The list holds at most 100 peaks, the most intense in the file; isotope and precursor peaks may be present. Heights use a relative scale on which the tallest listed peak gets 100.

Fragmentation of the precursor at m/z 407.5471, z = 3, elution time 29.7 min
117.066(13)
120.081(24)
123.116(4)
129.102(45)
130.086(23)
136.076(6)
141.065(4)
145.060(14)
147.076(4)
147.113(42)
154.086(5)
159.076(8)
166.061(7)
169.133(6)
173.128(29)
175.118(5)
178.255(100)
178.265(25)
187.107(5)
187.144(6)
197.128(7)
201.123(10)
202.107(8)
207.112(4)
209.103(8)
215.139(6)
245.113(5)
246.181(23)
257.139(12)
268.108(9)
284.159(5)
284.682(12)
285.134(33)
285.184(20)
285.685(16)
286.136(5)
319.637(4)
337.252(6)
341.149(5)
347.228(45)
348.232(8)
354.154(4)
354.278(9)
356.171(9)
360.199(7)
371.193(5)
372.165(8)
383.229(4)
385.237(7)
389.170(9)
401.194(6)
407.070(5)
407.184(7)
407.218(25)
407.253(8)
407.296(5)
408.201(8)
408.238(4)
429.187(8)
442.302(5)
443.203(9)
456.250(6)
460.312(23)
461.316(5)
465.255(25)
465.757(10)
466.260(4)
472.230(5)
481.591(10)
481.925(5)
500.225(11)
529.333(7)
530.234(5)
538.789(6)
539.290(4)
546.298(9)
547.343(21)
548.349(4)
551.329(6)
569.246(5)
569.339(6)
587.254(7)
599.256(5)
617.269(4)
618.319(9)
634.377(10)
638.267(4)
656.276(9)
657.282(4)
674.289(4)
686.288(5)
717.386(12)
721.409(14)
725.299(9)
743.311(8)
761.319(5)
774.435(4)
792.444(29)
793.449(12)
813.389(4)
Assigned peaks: 117.066 = a2, 120.081 = immonium F, 129.102 = y1-H2O, 130.086 = y1-NH3, 141.065 = int(AS-H2O), 145.060 = b2, 147.113 = y1, 159.076 = int(AS), 173.128 = int(SL-CO), 187.144 = int(LT-CO), 197.128 = int(LT-H2O), 201.123 = int(SL), 209.103 = int(HA), 215.139 = int(LT), 246.181 = y2, 257.139 = int(FH-CO), 285.134 = int(FH), 286.136 = int(FH)+i, 347.228 = y3, 348.232 = y3+i, 354.154 = int(SFH-H2O), 356.171 = int(FHA), 372.165 = int(SFH), 401.194 = a4, 429.187 = b4, 442.302 = y4-H2O, 443.203 = int(SFHA), 456.250 = y9-H2O²⁺, 460.312 = y4, 461.316 = y4+i, 465.255 = y9²⁺, 465.757 = y9²⁺+i, 466.260 = y9²⁺+2i, 472.230 = a5, 500.225 = b5, 529.333 = y5-H2O, 538.789 = y10²⁺, 539.290 = y10²⁺+i, 547.343 = y5, 548.349 = y5+i, 569.246 = b6-H2O, 587.254 = b6, 634.377 = y6, 656.276 = b7-H2O, 657.282 = b7-H2O+i, 674.289 = b7, 721.409 = y7, 743.311 = b8-H2O, 761.319 = b8, 774.435 = y8-H2O, 792.444 = y8, 793.449 = y8+i
Candidate sequences:
- GSFHASSSLTVK	confident, 99%
Calculated monoisotopic mass: 1219.6197 Da
Error: -0.2 ppm
Explained intensity: 59%
Bond coverage: 10 of 11
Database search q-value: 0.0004
Protein: IgG receptor FcRn large subunit p51 (FCGRT, P55899)
Residues: 255-266

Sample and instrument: Species: Homo sapiens. Experimental condition: material: brain tumor tissue; clinical group: medulloblastoma; extract: HLA class II immunoprecipitation (Tü39 and L243). No digest: the peptides were measured without adding a protease. Acquisition: HCD on Orbitrap Fusion Lumos.